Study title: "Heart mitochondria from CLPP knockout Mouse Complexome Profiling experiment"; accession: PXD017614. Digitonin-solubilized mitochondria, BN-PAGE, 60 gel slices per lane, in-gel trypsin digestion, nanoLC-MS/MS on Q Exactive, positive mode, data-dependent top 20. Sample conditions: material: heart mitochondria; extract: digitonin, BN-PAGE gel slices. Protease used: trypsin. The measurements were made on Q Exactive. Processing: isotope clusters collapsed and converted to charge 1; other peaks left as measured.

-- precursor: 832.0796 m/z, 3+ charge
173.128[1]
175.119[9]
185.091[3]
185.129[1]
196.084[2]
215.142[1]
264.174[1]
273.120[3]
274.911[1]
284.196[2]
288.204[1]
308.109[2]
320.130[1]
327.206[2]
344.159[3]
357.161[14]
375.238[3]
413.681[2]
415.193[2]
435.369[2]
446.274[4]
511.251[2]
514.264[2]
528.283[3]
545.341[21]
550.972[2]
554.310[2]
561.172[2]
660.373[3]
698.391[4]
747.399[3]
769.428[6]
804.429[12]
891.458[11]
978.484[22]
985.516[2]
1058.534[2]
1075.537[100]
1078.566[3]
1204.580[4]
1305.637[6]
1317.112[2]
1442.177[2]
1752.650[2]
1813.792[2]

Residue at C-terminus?
R, that is, arginine.

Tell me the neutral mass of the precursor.
By the relation M = (m/z − 1.00728) × 3, M is 2493.217 Da.

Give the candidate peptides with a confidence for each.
{"VASGQALAAFC[Carbamidomethyl]LTEPSSGSDVASIR": "99%"}

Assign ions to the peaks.
1075.54 → y11
978.48 → y10
545.34 → y5
804.43 → y8
891.46 → y9
175.12 → y1
1305.64 → y13
769.43 → b9
446.27 → y4
1204.58 → y12
698.39 → b8
273.12 → internal-SGQ
344.16 → internal-ASGQ
747.40 → y7
660.37 → y6
185.09 → internal-PS
375.24 → y3
514.26 → b6
327.21 → internal-ALAA
308.11 → internal-FC[Carbamidomethyl]
288.20 → y2
264.17 → y5-H2O 2+
185.13 → internal-AL